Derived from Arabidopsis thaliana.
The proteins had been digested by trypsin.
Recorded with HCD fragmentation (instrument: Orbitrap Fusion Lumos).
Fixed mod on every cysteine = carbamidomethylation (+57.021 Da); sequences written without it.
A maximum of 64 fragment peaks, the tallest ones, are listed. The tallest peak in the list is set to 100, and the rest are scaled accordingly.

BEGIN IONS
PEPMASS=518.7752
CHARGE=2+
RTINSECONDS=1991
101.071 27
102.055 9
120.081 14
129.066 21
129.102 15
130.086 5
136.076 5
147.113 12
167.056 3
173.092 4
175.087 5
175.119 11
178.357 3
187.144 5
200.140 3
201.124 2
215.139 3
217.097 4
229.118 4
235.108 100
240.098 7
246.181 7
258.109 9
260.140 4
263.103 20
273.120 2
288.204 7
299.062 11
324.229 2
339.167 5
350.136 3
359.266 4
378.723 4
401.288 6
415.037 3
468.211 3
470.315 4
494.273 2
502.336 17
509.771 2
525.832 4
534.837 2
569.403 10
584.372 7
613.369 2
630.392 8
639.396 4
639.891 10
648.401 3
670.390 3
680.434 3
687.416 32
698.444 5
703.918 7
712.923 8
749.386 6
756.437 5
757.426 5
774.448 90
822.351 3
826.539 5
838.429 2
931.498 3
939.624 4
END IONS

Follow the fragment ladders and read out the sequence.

A neutral mass of 1035.536 Da follows from the precursor at m/z 518.7752 with charge 2+.

y series (read from the C-terminus; start 19.018, water plus a proton):
y1 175.119: +156.101 = R
y2 288.204: +113.085 = L/I
y3 401.288: +113.084 = L/I
y4 502.336: +101.048 = T
y5 630.392: +128.056 = Q
y6 687.416: +57.024 = G
y7 774.448: +87.032 = S
Taking the last y ion from MH+ leaves 262.10 = perhaps D + F, or M + M (order unknown)

For the b series, read from the N-terminus and start from a proton (1.007):
b2 263.103: +262.096 = perhaps D + F, or M + M (order unknown)
b3 350.136: +87.033 = S

Partial sequence: [262.096 Da]SGQTLLR. L = Leu or Ile.

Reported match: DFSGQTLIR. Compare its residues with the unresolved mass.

DF accounts for the 262.096 gap (calc. 262.095).
Peptide mass: 1035.535 Da (calculated).

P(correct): 99%
Ions assigned: immonium Q = 101.071 | immonium F = 120.081 | y1 = 175.119 | int(TL-CO) = 187.144 | int(TL) = 215.139 | a2 = 235.108 | b2 = 263.103 | int(SGQ) = 273.120 | y2 = 288.204 | b3 = 350.136 | y7-H2O(2+) = 378.723 | y3 = 401.288 | y4 = 502.336 | p-H2O(2+) = 509.771 | y5-NH3 = 613.369 | y5 = 630.392 | y6-NH3 = 670.390 | y6 = 687.416 | y7-H2O = 756.437 | y7-NH3 = 757.426 | y7 = 774.448
Likely co-fragmented peptide: GAEQVELKEPILVK, charge 3, m/z 518.30; its peaks: b2 = 129.066 | y1 = 147.113 | y2 = 246.181 | b3 = 258.109 | y3 = 359.266 | y5 = 569.403 | y6 = 698.444 | y7 = 826.539 | y8 = 939.624